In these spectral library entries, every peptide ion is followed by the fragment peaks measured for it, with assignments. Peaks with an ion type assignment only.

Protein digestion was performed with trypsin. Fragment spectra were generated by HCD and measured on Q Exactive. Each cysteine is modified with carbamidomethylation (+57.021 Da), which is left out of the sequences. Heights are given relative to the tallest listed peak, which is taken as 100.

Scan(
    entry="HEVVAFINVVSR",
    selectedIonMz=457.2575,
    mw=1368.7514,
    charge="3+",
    Mz=[102.055, 110.071, 112.087, 120.081, 143.117, 158.092, 169.097, 171.112, 171.149, 175.119, 186.123, 187.107, 199.144, 200.139, 214.118, 228.134, 239.113, 245.124, 249.098, 262.150, 267.108, 270.181, 313.187, 338.181, 344.192, 348.166, 361.218, 366.176, 437.249, 460.286, 465.244, 508.288, 518.271, 536.282, 557.303, 574.330, 655.356, 665.340, 670.390, 683.349, 687.412, 796.432, 910.473],
    abundance=[3, 30, 3, 100, 8, 8, 5, 4, 3, 27, 18, 3, 2, 4, 14, 11, 5, 12, 5, 21, 32, 3, 3, 1, 6, 8, 53, 17, 4, 25, 17, 4, 2, 45, 16, 74, 9, 2, 6, 41, 8, 6, 3],
    assignment=["Imm-E", "Imm-H", "Imm-R-NH3", "Imm-F", "internal VA-CO", "y1-NH3", "internal VS-H2O", "internal VA", "internal VV-CO", "y1", "internal NV-CO", "internal VS", "internal VV", "internal IN-CO", "internal NV", "internal IN", "a2", "y2-NH3", "b2-H2O", "y2", "b2", "internal VVA", "internal NVV", "a3", "y3-NH3", "b3-H2O", "y3", "b3", "a4", "y4", "b4", "a5", "b5-H2O", "b5", "y5-NH3", "y5", "a6", "b6-H2O", "y6-NH3", "b6", "y6", "b7", "b8"]
)
Reliability: 99%

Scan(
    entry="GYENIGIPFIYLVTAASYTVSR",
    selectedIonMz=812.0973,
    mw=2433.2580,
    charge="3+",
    Mz=[171.113, 173.092, 173.128, 175.119, 183.113, 183.149, 185.165, 193.097, 200.139, 201.123, 211.144, 213.160, 217.133, 221.092, 226.082, 228.134, 244.092, 245.128, 249.159, 251.102, 261.159, 262.151, 265.118, 277.154, 285.155, 293.112, 339.166, 350.134, 357.176, 358.212, 361.218, 415.234, 436.182, 447.151, 462.266, 464.177, 521.275, 549.265, 560.234, 577.261, 617.256, 625.329, 634.282, 634.358, 712.362, 730.342, 733.430, 747.369, 783.398, 836.426, 854.436, 937.473, 938.470, 955.483, 991.487, 1036.543, 1054.552, 1087.552, 1104.570, 1167.635, 1330.701],
    abundance=[8, 9, 8, 26, 9, 4, 8, 49, 14, 14, 4, 5, 28, 30, 11, 21, 21, 50, 14, 4, 10, 12, 4, 13, 10, 7, 10, 11, 8, 45, 11, 8, 4, 4, 25, 13, 27, 11, 17, 27, 8, 37, 8, 26, 60, 27, 13, 17, 100, 4, 69, 8, 9, 99, 7, 4, 61, 7, 10, 30, 25],
    assignment=["internal IG", "internal TA", "internal VT-CO", "y1", "internal VT-H2O", "internal IP-CO", "internal LV-CO", "a2", "internal NI-CO", "internal VT", "internal IP", "internal LV", "internal PF-CO", "b2", "internal EN-H2O", "internal NI", "internal EN", "internal PF", "internal IY-CO", "internal SY", "internal FI", "y2", "internal YT", "internal IY", "internal NIG", "internal YE", "internal ENI-H2O", "b3", "internal ENI", "internal IPF", "y3", "internal GIPF", "a4", "b4-NH3", "y4", "b4", "internal PFIY", "a5", "b5-NH3", "b5", "b6-NH3", "y5", "b6", "internal PFIYL", "y6", "b7-NH3", "internal PFIYLV", "b7", "y7", "y8-H2O", "y8", "y9-H2O", "y9-H2O M+1", "y9", "b9", "y10-H2O", "y10", "b10-NH3", "b10", "y11", "y12"]
)
Reliability: 99%

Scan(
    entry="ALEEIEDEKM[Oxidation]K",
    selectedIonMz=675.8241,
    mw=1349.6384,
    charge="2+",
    Mz=[102.055, 129.102, 130.086, 147.113, 157.133, 185.128, 215.139, 225.123, 227.066, 230.149, 231.097, 240.134, 241.081, 243.133, 245.076, 258.144, 259.092, 276.137, 286.176, 294.147, 296.160, 314.170, 354.165, 355.161, 356.108, 358.159, 358.244, 372.175, 373.173, 374.119, 415.218, 422.242, 425.203, 443.213, 454.722, 487.202, 487.288, 502.214, 510.238, 519.245, 533.274, 551.286, 551.768, 556.296, 574.759, 583.765, 602.314, 640.305, 643.828, 666.311, 731.354, 777.341, 795.354, 844.440, 908.438, 973.483, 1019.463, 1037.480, 1102.525, 1148.514, 1166.522],
    abundance=[12, 39, 7, 12, 100, 57, 10, 2, 1, 5, 6, 6, 7, 11, 3, 3, 20, 2, 1, 12, 1, 16, 5, 1, 1, 2, 5, 8, 2, 3, 4, 6, 2, 11, 2, 2, 5, 2, 3, 3, 2, 6, 3, 2, 7, 4, 6, 2, 3, 8, 12, 5, 14, 9, 12, 7, 2, 7, 10, 2, 7],
    assignment=["Imm-E", "y1-H2O", "y1-NH3", "y1", "a2", "b2", "internal LE-CO", "internal LE-H2O", "internal ED-H2O", "y2-CH4SO", "internal EE-CO", "internal EK-H2O", "internal EE-H2O", "internal LE", "internal ED", "internal EK", "internal EE", "y2-H2O", "a3", "y2", "b3-H2O", "b3", "internal LEE-H2O", "internal DEK-H2O", "internal EDE-H2O", "internal IED", "y3-CH4SO", "internal LEE", "internal DEK", "internal EDE", "a4", "y3", "b4-H2O", "b4", "y7^2", "internal EIED", "y4-CH4SO", "internal EDEK", "y8-H2O^2", "y8^2", "y4-H2O", "y4", "y9-CH4SO^2", "b5", "y9-H2O^2", "y9^2", "y5-CH4SO", "y10^2", "parent-CH4SO^2", "y5", "y6-CH4SO", "y6-H2O", "y6", "y7-CH4SO", "y7", "y8-CH4SO", "y8-H2O", "y8", "y9-CH4SO", "y9-H2O", "y9"]
)
Reliability: 99%

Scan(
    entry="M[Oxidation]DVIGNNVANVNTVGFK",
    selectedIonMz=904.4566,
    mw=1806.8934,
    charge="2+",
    Mz=[129.102, 130.086, 143.118, 147.113, 171.113, 185.165, 199.071, 213.160, 214.119, 216.098, 245.059, 263.070, 285.156, 286.115, 294.181, 298.140, 328.162, 334.143, 344.128, 351.203, 362.138, 372.188, 385.183, 399.199, 447.227, 450.271, 475.223, 532.245, 551.319, 648.336, 665.362, 743.301, 760.326, 764.430, 859.397, 878.473, 932.491, 949.511, 1048.579, 1162.624, 1276.666, 1316.665, 1333.688, 1429.745, 1446.771],
    abundance=[9, 3, 2, 7, 2, 4, 7, 2, 2, 2, 3, 53, 3, 2, 4, 16, 2, 13, 6, 19, 100, 3, 3, 3, 4, 8, 6, 2, 7, 2, 16, 2, 2, 7, 2, 11, 2, 25, 8, 7, 5, 6, 28, 3, 11],
    assignment=["y1-H2O", "y1-NH3", "internal IG-CO", "y1", "internal IG", "internal VI-CO", "b2-CH4SO", "internal VI", "internal NV", "internal NT", "b2-H2O", "b2", "internal IGN", "internal GNN", "y2", "b3-CH4SO", "internal NNV", "a3", "b3-H2O", "y3", "b3", "internal NTVG", "internal GNNV", "internal IGNN", "a4", "y4", "b4", "b5", "y5", "y6-NH3", "y6", "b7-NH3", "b7", "y7", "b8", "y8", "y9-NH3", "y9", "y10", "y11", "y12", "y13-NH3", "y13", "y14-NH3", "y14"]
)
Reliability: 99%

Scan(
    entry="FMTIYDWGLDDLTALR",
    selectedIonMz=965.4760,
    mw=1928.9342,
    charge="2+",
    Mz=[136.075, 143.118, 157.133, 159.091, 171.112, 175.119, 185.128, 187.144, 197.128, 201.123, 215.085, 215.139, 229.118, 233.095, 251.121, 279.099, 279.116, 286.139, 288.203, 302.113, 328.168, 346.178, 359.239, 360.192, 362.152, 378.201, 380.163, 392.181, 460.288, 475.239, 493.227, 573.371, 688.398, 803.425, 916.508, 973.531, 1159.610, 1274.637, 1419.687, 1437.699, 1438.702, 1550.782, 1551.786, 1651.830, 1652.843],
    abundance=[54, 8, 3, 15, 7, 42, 3, 44, 11, 10, 10, 30, 5, 11, 70, 5, 69, 7, 9, 6, 12, 7, 12, 3, 100, 3, 72, 5, 10, 13, 7, 48, 42, 20, 18, 88, 79, 63, 4, 84, 86, 13, 21, 16, 18],
    assignment=["Imm-Y", "internal GL-CO", "internal AL-CO", "Imm-W", "internal GL", "y1", "internal AL", "internal TI-CO", "internal TI-H2O", "internal LD-CO", "internal MT-H2O", "internal TI", "internal LD", "internal MT", "a2", "internal YD", "b2", "internal GLD", "y2", "internal DW", "internal MTI-H2O", "internal MTI", "y3", "internal TIY-H2O", "b3-H2O", "internal TIY", "b3", "internal IYD", "y4", "b4-H2O", "internal TIYD", "y5", "y6", "y7", "y8", "y9", "y10", "y11", "y12-H2O", "y12", "y12 M+1", "y13", "y13 M+1", "y14", "y14 M+1"]
)
Reliability: 99%